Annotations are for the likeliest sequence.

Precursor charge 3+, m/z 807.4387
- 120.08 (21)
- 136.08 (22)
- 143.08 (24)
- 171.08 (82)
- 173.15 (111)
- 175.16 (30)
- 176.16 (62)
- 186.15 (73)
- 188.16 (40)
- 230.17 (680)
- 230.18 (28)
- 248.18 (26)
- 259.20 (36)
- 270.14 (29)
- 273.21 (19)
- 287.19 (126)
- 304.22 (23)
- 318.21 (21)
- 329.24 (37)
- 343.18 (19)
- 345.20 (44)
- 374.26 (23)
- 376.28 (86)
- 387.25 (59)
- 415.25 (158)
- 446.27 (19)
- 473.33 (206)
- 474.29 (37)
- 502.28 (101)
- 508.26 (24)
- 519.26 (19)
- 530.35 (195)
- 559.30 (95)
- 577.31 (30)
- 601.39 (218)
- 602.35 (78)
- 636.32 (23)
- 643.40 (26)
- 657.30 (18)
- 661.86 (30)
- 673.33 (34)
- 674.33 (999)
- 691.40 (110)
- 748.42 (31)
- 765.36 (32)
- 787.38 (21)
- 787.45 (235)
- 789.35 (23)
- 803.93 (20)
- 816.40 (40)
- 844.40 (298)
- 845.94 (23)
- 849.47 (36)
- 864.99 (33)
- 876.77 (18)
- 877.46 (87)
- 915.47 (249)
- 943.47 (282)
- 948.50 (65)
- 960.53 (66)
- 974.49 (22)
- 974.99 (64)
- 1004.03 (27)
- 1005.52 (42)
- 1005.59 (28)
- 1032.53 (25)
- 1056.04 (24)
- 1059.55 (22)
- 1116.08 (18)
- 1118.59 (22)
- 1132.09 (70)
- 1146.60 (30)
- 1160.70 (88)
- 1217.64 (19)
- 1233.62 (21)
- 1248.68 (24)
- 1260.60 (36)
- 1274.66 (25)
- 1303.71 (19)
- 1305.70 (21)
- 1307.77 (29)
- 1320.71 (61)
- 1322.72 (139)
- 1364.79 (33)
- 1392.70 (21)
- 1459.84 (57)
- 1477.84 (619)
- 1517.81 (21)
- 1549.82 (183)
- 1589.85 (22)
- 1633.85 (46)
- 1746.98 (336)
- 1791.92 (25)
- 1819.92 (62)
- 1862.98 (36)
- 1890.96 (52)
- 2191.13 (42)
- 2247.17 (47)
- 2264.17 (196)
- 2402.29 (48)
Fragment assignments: nothing assigned
Call: unassigned
Neutral mass: 2419.294 Da

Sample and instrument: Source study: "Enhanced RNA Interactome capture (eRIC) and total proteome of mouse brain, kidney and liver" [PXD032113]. Source organism: Mus musculus. Organ cryosections UV-crosslinked (254 nm) or not, lysed, poly(A) RNPs captured on LNA2.T beads and RNase-eluted; SP3 digestion, TMT10plex labelling, high-pH fractionation; nano-LC C18 on Orbitrap Fusion Lumos, positive DDA. The digesting enzyme was trypsin. Instrument for these spectra: Orbitrap Fusion Lumos.